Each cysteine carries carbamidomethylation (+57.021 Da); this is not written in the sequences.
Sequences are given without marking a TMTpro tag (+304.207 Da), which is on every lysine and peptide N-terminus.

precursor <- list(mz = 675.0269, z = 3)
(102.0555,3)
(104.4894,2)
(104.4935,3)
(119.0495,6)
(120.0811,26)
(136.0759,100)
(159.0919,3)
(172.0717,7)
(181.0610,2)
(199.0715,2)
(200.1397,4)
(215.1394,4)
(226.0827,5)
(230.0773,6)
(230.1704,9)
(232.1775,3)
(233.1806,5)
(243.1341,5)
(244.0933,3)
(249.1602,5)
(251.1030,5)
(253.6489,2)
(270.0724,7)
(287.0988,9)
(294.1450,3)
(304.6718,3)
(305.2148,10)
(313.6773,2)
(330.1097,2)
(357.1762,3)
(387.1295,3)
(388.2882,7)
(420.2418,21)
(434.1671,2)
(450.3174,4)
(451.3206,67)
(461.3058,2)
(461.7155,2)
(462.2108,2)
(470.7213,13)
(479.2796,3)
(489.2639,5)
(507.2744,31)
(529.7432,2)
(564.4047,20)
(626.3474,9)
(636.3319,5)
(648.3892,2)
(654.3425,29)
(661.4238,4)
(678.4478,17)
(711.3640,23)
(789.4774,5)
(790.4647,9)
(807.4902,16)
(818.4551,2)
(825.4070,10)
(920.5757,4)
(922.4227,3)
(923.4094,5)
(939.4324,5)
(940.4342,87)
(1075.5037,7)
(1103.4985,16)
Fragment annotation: 451.3206 -> y1, 564.4047 -> y2, 678.4478 -> y3, 807.4902 -> y4, 920.5757 -> y5, 420.2418 -> b1, 507.2744 -> b2, 654.3425 -> b3, 711.3640 -> b4, 825.4070 -> b5, 940.4342 -> b6, 1103.4985 -> b7, 661.4238 -> y3-NH3, 789.4774 -> y4-H2O, 790.4647 -> y4-NH3, 489.2639 -> b2-H2O, 636.3319 -> b3-H2O, 922.4227 -> b6-H2O, 923.4094 -> b6-NH3, 479.2796 -> a2, 626.3474 -> a3, 1075.5037 -> a7, 172.0717 -> internal GN, 215.1394 -> internal IE-CO, 226.0827 -> internal EN-H2O, 230.0773 -> internal ND, 243.1341 -> internal IE, 244.0933 -> internal EN, 287.0988 -> internal GND, 357.1762 -> internal IEN, 434.1671 -> internal FGND, 102.0555 -> Imm-E, 120.0811 -> Imm-F, 136.0759 -> Imm-Y, 305.2148 -> intact tag
Best hit: DSFGNDYIENLK (very high, 99%)
Source protein: Ribokinase (RBKS, Q9H477)
Protein positions: 78-89
Taxon: Homo sapiens
Observed mass: 2022.059 Da

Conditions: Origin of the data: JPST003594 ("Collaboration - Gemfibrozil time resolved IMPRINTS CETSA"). The sample derives from Homo sapiens. Sample details: strain: PC3; fraction: 7. Proteins were proteolysed with trypsin. Fragmentation was carried out by HCD, with Q Exactive as the instrument.